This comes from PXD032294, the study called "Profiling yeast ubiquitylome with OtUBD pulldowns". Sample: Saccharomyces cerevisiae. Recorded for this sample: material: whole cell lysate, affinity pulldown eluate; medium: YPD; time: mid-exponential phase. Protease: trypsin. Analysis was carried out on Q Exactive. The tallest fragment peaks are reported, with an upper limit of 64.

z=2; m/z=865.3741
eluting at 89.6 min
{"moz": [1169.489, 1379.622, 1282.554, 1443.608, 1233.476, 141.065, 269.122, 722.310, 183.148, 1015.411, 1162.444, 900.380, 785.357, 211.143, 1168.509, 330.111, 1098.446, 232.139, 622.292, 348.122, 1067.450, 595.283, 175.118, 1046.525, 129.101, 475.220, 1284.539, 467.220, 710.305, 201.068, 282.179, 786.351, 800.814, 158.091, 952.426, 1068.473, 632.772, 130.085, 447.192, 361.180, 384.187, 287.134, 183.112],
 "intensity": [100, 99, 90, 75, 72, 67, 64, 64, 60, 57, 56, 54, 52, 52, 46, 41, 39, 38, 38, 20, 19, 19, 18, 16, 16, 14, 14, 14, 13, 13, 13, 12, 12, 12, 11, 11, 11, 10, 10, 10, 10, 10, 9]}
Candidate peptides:
* GTQPLAM[Oxidation]DDYFNEGR (prob. 0.99)
Calculated monoisotopic mass: 1728.7413 Da
Matched intensity: 67%
Backbone bonds with an ion: 13 of 14
Protein match: GRASP65 homolog protein 1 (GRH1, Q04410)
Residues: 332-346
Neutral mass: 1728.734 Da
Order not fixed by the main ion series: G1-T2
Marked peaks: y1 +R at 175.12 | y2 +G at 232.14 | y3 +E at 361.18 | y4 +N at 475.22 | y5 +F at 622.29 | y6 +Y at 785.36 | y7 +D at 900.38 | y8 +D at 1015.41 | y9 +M[Oxidation] at 1162.44 | y10 +A at 1233.48 | y12 +PL at 1443.61 | y12++ at 722.31 | y13++ +Q at 786.35 | b3 +GTQ at 287.13 | b4 +P at 384.19 | y1-NH3 at 158.09 | y9-CH4SO at 1098.45 | y12-CH4SO at 1379.62 | b2-H2O at 141.07 | b3-H2O at 269.12 | int PL-CO at 183.15 | int PL at 211.14 | int PLA at 282.18 | int LAM[Oxidation]D at 447.19